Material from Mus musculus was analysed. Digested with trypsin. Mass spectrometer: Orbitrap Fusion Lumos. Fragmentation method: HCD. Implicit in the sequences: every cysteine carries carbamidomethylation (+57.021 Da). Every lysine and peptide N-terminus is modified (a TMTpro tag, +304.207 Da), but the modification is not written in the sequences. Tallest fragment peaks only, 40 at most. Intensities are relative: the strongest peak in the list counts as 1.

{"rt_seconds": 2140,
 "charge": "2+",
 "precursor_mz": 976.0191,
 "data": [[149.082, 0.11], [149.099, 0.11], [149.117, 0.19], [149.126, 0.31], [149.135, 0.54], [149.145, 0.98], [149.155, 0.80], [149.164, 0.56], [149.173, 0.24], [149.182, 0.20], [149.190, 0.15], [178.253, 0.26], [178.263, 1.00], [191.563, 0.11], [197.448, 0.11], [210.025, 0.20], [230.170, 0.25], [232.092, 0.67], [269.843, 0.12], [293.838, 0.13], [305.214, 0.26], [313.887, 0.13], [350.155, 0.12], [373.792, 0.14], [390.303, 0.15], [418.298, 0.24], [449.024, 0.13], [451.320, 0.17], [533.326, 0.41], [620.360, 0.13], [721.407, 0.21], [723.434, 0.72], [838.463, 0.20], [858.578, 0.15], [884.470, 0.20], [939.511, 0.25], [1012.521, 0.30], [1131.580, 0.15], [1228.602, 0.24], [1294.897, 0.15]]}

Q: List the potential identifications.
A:
- LDSTYQTN(deam)GNTK - 0.99

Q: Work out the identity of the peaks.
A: 723.434 -> y4, 533.326 -> b2, 1012.521 -> b6, 305.214 -> cleaved tag, 939.511 -> y6, 1228.602 -> b8, 418.298 -> b1, 721.407 -> b4, 838.463 -> y5, 884.470 -> b5, 451.320 -> y1, 390.303 -> a1, 620.360 -> b3

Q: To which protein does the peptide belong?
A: Torsin-1A-interacting protein 1 (Tor1aip1, Q921T2), residues 204 to 215.

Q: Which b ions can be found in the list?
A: b1, b2, b3, b4, b5, b6 and b8.

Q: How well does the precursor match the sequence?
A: Compared with the calculated m/z (976.0168), the error amounts to +2.3 ppm.